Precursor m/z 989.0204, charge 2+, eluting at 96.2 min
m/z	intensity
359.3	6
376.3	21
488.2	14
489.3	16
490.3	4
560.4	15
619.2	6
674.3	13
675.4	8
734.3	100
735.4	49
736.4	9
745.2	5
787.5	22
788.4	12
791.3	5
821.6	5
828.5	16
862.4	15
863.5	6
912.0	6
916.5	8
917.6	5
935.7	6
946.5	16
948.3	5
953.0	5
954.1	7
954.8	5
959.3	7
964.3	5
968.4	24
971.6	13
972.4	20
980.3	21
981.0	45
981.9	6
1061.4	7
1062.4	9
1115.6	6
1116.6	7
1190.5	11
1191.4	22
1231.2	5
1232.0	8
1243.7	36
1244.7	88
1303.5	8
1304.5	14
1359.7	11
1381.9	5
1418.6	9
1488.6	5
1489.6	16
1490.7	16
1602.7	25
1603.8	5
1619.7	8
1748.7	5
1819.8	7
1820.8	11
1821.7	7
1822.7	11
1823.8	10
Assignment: [+229.1629]-EEMDGAQAELNALK[+229.1629] - 0.99
Modified residues: a TMT 6/10/11-plex tag on the N-terminus and a TMT 6/10/11-plex tag on K14
Molecular formula: C78[13C]8H143N19[15N]2O29S
Precursor mass error: -1.4 ppm
Matched intensity: 53%
Bond coverage: 11 of 13
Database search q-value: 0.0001
Protein: Tumor susceptibility gene 101 protein (Tsg101, Q61187)
Protein positions: 245-258
Explained peaks:
359.3	6	none
376.3	21	y1
488.2	14	b2
489.3	16	y2
490.3	4	y2 M+1
560.4	15	y3
619.2	6	b3
674.3	13	y4
675.4	8	y4 M+1
734.3	100	b4
735.4	49	b4 M+1
736.4	9	none
745.2	5	none
787.5	22	y5
788.4	12	y5 M+1
791.3	5	b5
821.6	5	none
828.5	16	none
862.4	15	b6
863.5	6	b6 M+1
912.0	6	none
916.5	8	y6
917.6	5	y6 M+1
935.7	6	none
946.5	16	none
948.3	5	none
953.0	5	none
954.1	7	none
954.8	5	none
959.3	7	none
964.3	5	none
968.4	24	none
971.6	13	none
972.4	20	b7-H2O
980.3	21	none
981.0	45	p-NH3++
981.9	6	none
1061.4	7	b8
1062.4	9	none
1115.6	6	y8
1116.6	7	none
1190.5	11	b9
1191.4	22	none
1231.2	5	none
1232.0	8	none
1243.7	36	y10
1244.7	88	none
1303.5	8	b10
1304.5	14	none
1359.7	11	none
1381.9	5	none
1418.6	9	none
1488.6	5	b12
1489.6	16	y12
1490.7	16	y12 M+1
1602.7	25	none
1603.8	5	none
1619.7	8	none
1748.7	5	none
1819.8	7	none
1820.8	11	none
1821.7	7	none
1822.7	11	none
1823.8	10	none

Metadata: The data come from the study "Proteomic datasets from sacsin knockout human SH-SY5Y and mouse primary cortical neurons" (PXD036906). Taxonomy: Mus musculus. The peptides come from proteins digested with trypsin. The method of fragmentation was CID. Expect fragment mass errors of up to 0.5 m/z.